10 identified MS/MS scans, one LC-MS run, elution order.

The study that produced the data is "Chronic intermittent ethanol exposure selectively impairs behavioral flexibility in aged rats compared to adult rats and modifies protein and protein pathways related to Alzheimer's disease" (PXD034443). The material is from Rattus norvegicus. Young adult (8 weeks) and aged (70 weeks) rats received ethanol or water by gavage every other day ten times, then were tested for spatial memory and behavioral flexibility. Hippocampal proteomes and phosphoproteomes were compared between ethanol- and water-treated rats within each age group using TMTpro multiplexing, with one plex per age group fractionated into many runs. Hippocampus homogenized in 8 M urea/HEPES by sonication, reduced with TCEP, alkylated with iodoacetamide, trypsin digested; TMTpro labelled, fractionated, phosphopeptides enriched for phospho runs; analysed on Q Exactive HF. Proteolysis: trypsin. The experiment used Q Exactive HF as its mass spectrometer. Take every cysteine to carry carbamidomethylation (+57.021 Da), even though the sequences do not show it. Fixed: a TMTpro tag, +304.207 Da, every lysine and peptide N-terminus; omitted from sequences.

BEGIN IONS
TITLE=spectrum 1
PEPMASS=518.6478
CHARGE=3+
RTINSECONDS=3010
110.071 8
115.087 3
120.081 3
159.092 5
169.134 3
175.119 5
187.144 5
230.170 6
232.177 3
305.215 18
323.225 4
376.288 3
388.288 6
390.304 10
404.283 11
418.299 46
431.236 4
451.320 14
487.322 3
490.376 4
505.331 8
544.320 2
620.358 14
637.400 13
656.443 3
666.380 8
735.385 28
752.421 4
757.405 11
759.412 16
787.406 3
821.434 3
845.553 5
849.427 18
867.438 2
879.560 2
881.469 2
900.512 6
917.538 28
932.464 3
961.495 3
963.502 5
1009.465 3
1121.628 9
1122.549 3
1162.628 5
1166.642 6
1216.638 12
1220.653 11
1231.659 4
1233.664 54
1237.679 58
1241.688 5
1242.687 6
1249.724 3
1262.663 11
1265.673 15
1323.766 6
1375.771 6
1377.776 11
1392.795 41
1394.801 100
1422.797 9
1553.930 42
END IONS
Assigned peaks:
451.320,y1 +K
637.400,y2 +W
752.421,y3 +D
881.469,y4 +E
404.283,b1 +V
917.538,b5
656.443,b3-NH3
900.512,b5-NH3
376.288,a1
1553.930,prec
159.092,imm. W
305.215,cleaved tag
Rank 1: VLREDWK
Est. probability: 0.90
Alternatives: nothing close

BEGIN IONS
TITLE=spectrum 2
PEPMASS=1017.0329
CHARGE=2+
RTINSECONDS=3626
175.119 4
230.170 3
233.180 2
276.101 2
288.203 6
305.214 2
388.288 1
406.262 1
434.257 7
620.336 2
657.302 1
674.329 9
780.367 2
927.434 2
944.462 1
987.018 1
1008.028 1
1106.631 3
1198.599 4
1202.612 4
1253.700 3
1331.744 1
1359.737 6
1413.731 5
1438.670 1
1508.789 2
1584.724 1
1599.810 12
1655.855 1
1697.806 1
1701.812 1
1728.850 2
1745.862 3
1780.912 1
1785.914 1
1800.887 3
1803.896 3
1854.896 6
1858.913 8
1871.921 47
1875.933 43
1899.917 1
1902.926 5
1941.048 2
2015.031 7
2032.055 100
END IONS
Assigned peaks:
175.119,y1 +R
288.203,y2 +I
674.329,y5 +PCE
1106.631,y6 +K
1253.700,y7 +F
1413.731,y8 +C
1599.810,y9 +W
434.257,b1 +E
620.336,b2 +W
780.367,b3 +C
927.434,b4 +F
1359.737,b5 +K
1745.862,b8 +PCE
657.302,y5-NH3
1728.850,b8-NH3
406.262,a1
1331.744,a5
1008.028,prec-H2O²⁺
305.214,cleaved tag
Rank 1: EWCFKPCEIR
Est. probability: 0.99
Alternatives: nothing close

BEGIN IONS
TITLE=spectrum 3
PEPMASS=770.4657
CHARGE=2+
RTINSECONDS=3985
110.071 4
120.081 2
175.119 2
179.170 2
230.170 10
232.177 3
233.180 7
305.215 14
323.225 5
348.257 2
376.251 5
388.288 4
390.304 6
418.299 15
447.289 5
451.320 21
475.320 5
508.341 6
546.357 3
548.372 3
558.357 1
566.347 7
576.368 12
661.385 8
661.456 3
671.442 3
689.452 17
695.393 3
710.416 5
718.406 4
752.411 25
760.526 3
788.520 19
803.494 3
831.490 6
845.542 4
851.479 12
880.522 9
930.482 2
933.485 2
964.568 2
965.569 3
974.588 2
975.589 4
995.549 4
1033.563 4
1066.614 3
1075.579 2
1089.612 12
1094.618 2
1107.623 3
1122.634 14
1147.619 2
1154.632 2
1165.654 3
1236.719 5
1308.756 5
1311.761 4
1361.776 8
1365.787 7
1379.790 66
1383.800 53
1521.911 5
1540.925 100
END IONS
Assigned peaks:
451.320,y1 +K
566.347,y2 +D
695.393,y3 +E
752.411,y4 +G
851.479,y5 +V
964.568,y6 +L
1122.634,y8 +GT
418.299,b1 +L
475.320,b2 +G
576.368,b3 +T
689.452,b4 +L
788.520,b5 +V
845.542,b6 +G
974.588,b7 +E
1089.612,b8 +D
558.357,b3-H2O
671.442,b4-H2O
390.304,a1
548.372,a3
661.456,a4
760.526,a5
305.215,cleaved tag
Rank 1: LGTLVGEDK
Est. probability: 0.99
Alternatives: nothing close

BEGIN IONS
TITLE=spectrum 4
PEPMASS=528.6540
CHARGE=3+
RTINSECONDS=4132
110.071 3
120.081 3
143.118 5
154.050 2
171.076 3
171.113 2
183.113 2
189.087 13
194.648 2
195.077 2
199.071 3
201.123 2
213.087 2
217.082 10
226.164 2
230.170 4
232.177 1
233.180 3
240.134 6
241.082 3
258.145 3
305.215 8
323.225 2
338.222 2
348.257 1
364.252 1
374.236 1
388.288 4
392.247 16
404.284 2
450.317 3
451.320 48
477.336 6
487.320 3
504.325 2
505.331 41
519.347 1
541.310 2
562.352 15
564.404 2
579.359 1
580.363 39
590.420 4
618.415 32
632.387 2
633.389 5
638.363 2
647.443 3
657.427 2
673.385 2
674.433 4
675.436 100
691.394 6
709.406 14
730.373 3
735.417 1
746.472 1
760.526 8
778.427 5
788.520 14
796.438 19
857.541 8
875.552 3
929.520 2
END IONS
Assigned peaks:
451.320,y1 +K
226.164,y1²⁺
580.363,y2 +E
709.406,y3 +E
796.438,y4 +S
392.247,b1 +S
505.331,b2 +L
618.415,b3 +L
675.436,b4 +G
788.520,b5 +L
875.552,b6 +S
562.352,y2-H2O
691.394,y3-H2O
778.427,y4-H2O
487.320,b2-H2O
657.427,b4-H2O
857.541,b6-H2O
364.252,a1
477.336,a2
590.420,a3
647.443,a4
760.526,a5
143.118,int LG-CO
171.113,int LG
183.113,int LS-H2O
189.087,int SE-CO
199.071,int SE-H2O
201.123,int LS
217.082,int SE
240.134,int GLS-H2O
258.145,int GLS
305.215,cleaved tag
Rank 1: SLLGLSEEK
Est. probability: 0.99
Alternatives: nothing close

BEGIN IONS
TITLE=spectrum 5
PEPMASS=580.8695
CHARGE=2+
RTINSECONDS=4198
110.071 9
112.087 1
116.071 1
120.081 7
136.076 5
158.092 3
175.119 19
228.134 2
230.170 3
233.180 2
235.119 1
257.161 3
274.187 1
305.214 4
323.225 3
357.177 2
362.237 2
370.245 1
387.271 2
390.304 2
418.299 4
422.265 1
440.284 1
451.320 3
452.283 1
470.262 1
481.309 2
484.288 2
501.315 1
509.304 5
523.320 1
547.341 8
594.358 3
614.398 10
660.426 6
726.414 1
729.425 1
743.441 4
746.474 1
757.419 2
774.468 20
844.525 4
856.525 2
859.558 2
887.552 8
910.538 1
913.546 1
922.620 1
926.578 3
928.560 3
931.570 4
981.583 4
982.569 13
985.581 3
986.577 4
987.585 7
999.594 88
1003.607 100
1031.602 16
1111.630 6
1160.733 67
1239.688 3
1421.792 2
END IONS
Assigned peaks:
175.119,y1 +R
274.187,y2 +V
387.271,y3 +L
501.315,y4 +N
614.398,y5 +L
743.441,y6 +E
418.299,b1 +L
547.341,b2 +E
660.426,b3 +L
774.468,b4 +N
887.552,b5 +L
158.092,y1-NH3
257.161,y2-NH3
370.245,y3-NH3
484.288,y4-NH3
726.414,y6-NH3
390.304,a1
746.474,a4
859.558,a5
1160.733,prec
112.087,imm. R-NH3
305.214,cleaved tag
Rank 1: LELNLVR
Est. probability: 0.99
Alternatives: nothing close

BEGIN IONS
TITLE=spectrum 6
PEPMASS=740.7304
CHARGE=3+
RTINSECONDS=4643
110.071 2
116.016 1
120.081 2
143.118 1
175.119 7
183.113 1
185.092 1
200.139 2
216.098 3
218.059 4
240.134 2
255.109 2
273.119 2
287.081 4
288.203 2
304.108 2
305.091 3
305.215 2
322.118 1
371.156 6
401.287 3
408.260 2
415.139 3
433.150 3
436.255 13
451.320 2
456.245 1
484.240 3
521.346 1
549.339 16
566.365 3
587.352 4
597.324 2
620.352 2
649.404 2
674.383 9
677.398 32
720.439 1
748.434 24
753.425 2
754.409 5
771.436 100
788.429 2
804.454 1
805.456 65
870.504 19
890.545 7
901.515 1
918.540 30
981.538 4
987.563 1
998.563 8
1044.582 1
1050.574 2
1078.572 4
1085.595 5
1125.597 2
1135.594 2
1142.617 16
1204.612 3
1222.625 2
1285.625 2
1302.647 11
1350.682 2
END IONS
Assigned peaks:
175.119,y1 +R
288.203,y2 +L
401.287,y3 +I
587.352,y5 +GE
674.383,y6 +S
771.436,y7 +P
870.504,y8 +V
998.563,y9 +Q
1085.595,y10 +S
1142.617,y11 +G
1302.647,y12 +C
436.255,b1 +M
549.339,b2 +L
677.398,b3 +Q
748.434,b4 +A
805.456,b5 +G
918.540,b6 +L
1078.572,b7 +C
1135.594,b8 +G
1222.625,b9 +S
1350.682,b10 +Q
753.425,y7-H2O
754.409,y7-NH3
981.538,y9-NH3
1125.597,y11-NH3
1285.625,y12-NH3
788.429,b5-NH3
901.515,b6-NH3
1204.612,b9-H2O
408.260,a1
521.346,a2
649.404,a3
720.439,a4
890.545,a6
1050.574,a7
185.092,int PS
216.098,int SQ
218.059,int CG
255.109,int GSQ-H2O
273.119,int GSQ
287.081,int CGS-H2O
305.091,int CGS
371.156,int PSGE
433.150,int CGSQ
484.240,int PSGEI
597.324,int PSGEIL
305.215,cleaved tag
Rank 1: MLQAGLCGSQVPSGEILR
Est. probability: 0.99
Alternatives: nothing close

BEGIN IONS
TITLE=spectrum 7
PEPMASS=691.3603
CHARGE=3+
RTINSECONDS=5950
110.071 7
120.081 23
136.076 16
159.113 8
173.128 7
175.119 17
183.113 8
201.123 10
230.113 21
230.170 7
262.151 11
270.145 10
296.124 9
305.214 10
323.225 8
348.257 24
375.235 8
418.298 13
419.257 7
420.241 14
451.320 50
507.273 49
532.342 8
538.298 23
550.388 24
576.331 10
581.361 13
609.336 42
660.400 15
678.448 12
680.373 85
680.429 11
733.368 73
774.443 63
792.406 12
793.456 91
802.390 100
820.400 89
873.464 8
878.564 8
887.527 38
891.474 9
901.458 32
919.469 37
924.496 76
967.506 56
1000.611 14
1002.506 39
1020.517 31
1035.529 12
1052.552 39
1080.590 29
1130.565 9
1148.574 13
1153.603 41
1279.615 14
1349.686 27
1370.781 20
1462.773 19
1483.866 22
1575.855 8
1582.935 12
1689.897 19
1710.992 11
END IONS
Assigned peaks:
175.119,y1 +R
262.151,y2 +S
375.235,y3 +L
538.298,y4 +Y
609.336,y5 +A
680.373,y6 +A
793.456,y7 +L
924.496,y8 +M
1052.552,y9 +Q
1153.603,y10 +T
420.241,b1 +D
507.273,b2 +S
733.368,b4 +PE
820.400,b5 +S
919.469,b6 +V
1020.517,b7 +T
1148.574,b8 +Q
1279.615,b9 +M
1035.529,y9-NH3
802.390,b5-H2O
901.458,b6-H2O
1002.506,b7-H2O
1130.565,b8-H2O
576.331,a3
792.406,a5
891.474,a6
173.128,int VT-CO
183.113,int VT-H2O
201.123,int VT
230.113,int TQ
136.076,imm. Y
305.214,cleaved tag
Rank 1: DSPESVTQMLAAYLSR
Est. probability: 0.99
Alternatives: nothing close

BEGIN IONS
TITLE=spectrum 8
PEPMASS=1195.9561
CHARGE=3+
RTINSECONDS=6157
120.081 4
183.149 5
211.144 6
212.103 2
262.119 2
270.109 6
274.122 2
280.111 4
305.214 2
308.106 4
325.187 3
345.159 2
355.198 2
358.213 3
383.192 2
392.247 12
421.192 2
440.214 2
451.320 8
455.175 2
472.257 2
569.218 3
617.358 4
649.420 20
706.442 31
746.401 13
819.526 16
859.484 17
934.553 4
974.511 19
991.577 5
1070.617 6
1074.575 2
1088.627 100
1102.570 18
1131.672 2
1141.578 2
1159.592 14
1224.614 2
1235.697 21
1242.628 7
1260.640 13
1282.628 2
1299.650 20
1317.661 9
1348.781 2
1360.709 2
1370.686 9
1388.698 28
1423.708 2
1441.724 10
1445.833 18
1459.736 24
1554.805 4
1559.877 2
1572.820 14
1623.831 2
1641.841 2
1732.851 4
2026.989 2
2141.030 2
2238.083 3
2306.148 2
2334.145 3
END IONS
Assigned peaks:
451.320,y1 +K
649.420,y3 +PT
706.442,y4 +G
819.526,y5 +L
934.553,y6 +D
991.577,y7 +G
1088.627,y8 +P
1235.697,y9 +F
1348.781,y10 +L
1445.833,y11 +P
1559.877,y12 +N
392.247,b1 +S
617.358,b3 +PQ
746.401,b4 +E
859.484,b5 +L
974.511,b6 +D
1102.570,b7 +Q
1159.592,b8 +G
1260.640,b9 +T
1317.661,b10 +G
1388.698,b11 +A
1459.736,b12 +A
1572.820,b13 +L
1732.851,b14 +C
2026.989,b16 +FF
2141.030,b17 +N
2238.083,b18 +P
1070.617,y8-H2O
1141.578,b8-H2O
1299.650,b10-H2O
1370.686,b11-H2O
1441.724,b12-H2O
1554.805,b13-H2O
2334.145,b19-NH3
1074.575,a7
1360.709,a11
183.149,int PL-CO
211.144,int PL
212.103,int NP
262.119,int FN
270.109,int PGD
274.122,int LC
280.111,int CF-CO
308.106,int CF
325.187,int NPL
345.159,int ALC
358.213,int PLF
383.192,int PGDL
421.192,int LCF
440.214,int PGDLG
455.175,int CFF
472.257,int FNPL
569.218,int CFFN
120.081,imm. F
305.214,cleaved tag
Rank 1: SPQELDQGTGAALCFFNPLFPGDLGPTK
Est. probability: 0.99
Alternatives: nothing close

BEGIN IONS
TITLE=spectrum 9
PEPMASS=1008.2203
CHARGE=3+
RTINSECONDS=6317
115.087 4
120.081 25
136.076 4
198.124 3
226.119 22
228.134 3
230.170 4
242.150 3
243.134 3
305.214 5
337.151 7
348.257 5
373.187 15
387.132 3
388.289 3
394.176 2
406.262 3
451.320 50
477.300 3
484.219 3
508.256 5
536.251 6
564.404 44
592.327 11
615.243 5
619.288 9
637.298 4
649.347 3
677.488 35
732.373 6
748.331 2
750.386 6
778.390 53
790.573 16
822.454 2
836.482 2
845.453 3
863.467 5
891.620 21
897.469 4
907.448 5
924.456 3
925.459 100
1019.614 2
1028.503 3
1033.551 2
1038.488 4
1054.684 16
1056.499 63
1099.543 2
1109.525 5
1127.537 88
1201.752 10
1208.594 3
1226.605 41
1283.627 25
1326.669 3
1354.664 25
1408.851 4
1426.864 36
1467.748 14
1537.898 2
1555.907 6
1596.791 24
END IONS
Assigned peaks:
451.320,y1 +K
564.404,y2 +L
677.488,y3 +L
790.573,y4 +L
891.620,y5 +T
1054.684,y6 +Y
1201.752,y7 +F
1426.864,y9 +PQ
1555.907,y10 +E
406.262,b1 +T
477.300,b2 +A
592.327,b3 +D
649.347,b4 +G
778.390,b5 +E
925.459,b6 +F
1056.499,b7 +M
1127.537,b8 +A
1226.605,b9 +V
1283.627,b10 +G
1354.664,b11 +A
1467.748,b12 +I
1596.791,b13 +E
1408.851,y9-H2O
1537.898,y10-H2O
907.448,b6-H2O
1038.488,b7-H2O
1109.525,b8-H2O
1208.594,b9-H2O
897.469,a6
1028.503,a7
1099.543,a8
1326.669,a11
198.124,int PQ-CO
226.119,int PQ
228.134,int AVG
242.150,int GAI
243.134,int IE
373.187,int PQF
536.251,int PQFY
637.298,int PQFYT
750.386,int PQFYTL
120.081,imm. F
136.076,imm. Y
305.214,cleaved tag
Rank 1: TADGEFMAVGAIEPQFYTLLLK
Est. probability: 0.99
Alternatives: nothing close

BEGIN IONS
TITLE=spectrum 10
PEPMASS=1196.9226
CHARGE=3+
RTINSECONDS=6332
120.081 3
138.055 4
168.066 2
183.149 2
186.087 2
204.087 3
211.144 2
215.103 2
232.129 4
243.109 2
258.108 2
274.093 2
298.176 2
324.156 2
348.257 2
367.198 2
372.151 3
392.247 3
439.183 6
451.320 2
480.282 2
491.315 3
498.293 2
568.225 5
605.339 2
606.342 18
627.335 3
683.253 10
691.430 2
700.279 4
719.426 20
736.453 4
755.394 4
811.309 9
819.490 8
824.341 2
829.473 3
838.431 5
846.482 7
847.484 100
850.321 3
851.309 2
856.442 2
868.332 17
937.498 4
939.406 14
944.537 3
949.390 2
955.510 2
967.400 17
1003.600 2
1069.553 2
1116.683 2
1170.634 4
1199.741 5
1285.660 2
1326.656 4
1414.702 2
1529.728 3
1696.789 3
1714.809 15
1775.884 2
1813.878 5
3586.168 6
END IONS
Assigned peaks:
232.129,y2 +NV
1775.884,y16
392.247,b1 +S
491.315,b2 +V
606.342,b3 +D
719.426,b4 +I
847.484,b5 +Q
944.537,b6 +P
1170.634,b8 +PE
1285.660,b9 +D
1414.702,b10 +E
1529.728,b11 +D
1714.809,b13 +QG
1813.878,b14 +V
215.103,y2-NH3
829.473,b5-H2O
1696.789,b13-H2O
691.430,a4
819.490,a5
183.149,int PL-CO
186.087,int QG
211.144,int PL
243.109,int NQ
258.108,int EQ
298.176,int PLS
324.156,int PPE
372.151,int NQE
439.183,int PPED
498.293,int PLSSI
568.225,int PPEDE
627.335,int PLSSIE
683.253,int PPEDED
120.081,imm. F
Rank 1: SVDIQPPEDEDQGVPLSSIEQTVNQEFANV
Est. probability: 0.90
Alternatives: nothing close